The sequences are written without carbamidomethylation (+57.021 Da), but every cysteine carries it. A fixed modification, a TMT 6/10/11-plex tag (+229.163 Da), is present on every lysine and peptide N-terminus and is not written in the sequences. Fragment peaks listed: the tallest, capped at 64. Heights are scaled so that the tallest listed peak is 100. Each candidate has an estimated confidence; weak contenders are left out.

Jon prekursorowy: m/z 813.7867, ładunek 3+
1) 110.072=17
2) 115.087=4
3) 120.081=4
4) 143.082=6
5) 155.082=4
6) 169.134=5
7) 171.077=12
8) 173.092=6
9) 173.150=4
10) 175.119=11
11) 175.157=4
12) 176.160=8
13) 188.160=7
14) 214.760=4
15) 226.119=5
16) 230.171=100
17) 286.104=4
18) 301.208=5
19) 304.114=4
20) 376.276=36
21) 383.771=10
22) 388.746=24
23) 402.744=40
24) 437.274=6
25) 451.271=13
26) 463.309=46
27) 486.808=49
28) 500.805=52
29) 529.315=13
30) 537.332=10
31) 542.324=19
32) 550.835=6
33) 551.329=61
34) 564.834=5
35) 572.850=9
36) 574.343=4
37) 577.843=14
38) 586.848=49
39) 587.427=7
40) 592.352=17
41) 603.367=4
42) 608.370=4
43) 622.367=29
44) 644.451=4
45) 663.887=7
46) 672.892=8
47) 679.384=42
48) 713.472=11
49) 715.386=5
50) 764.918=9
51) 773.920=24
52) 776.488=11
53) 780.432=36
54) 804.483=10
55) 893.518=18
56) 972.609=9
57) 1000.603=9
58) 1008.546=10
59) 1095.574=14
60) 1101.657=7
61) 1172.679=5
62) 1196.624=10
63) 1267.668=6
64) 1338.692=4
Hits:
- KGCPVTAATSDLTSESK (confidence 99%)
Modified residues: only the fixed ones
Chemical formula: C95[13C]12H182N23[15N]3O35S
Theoretical neutral mass: 2438.3295 Da
Share of listed intensity explained: 76%
Protein: Holocytochrome c-type synthase (Hccs, P53702)
Protein's organism: Mus musculus
Neutral mass: 2438.338 Da
Interpreted peaks: 115.087 [internal-AA-CO] | 143.082 [internal-AA] | 155.082 [internal-TA-H2O] | 173.092 [internal-TA] | 230.171 [cleaved tag] | 286.104 [internal-TSD-H2O] | 304.114 [internal-TSD] | 376.276 [y1] | 402.744 [b3++] | 451.271 [b4++] | 463.309 [y2] | 500.805 [b5++] | 542.324 [b6-H2O++] | 551.329 [b6++] | 574.343 [y3-H2O] | 577.843 [b7-H2O++] | 586.848 [b7++] | 587.427 [b1] | 592.352 [y3] | 622.367 [b8++] | 644.451 [b2] | 663.887 [b9-H2O++] | 672.892 [b9++] | 679.384 [y4] | 764.918 [b11-H2O++] | 773.920 [b11++] | 776.488 [a3] | 780.432 [y5] | 804.483 [b3] | 893.518 [y6] | 972.609 [a5] | 1000.603 [b5] | 1008.546 [y7] | 1095.574 [y8] | 1101.657 [b6] | 1172.679 [b7] | 1196.624 [y9] | 1267.668 [y10] | 1338.692 [y11]

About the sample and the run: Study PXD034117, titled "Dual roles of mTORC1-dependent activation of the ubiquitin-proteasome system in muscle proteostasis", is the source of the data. Sample species: Mus musculus. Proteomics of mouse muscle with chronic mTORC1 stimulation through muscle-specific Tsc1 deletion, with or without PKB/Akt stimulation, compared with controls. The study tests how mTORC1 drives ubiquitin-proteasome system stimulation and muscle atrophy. Conditions of this sample: material: skeletal muscle. Proteins were cut into peptides with trypsin. Run on Q Exactive HF.